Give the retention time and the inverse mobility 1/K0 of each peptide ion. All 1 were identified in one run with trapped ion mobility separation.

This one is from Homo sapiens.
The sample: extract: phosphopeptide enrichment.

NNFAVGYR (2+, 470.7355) RT 18.4 min; 1/K0 = 0.776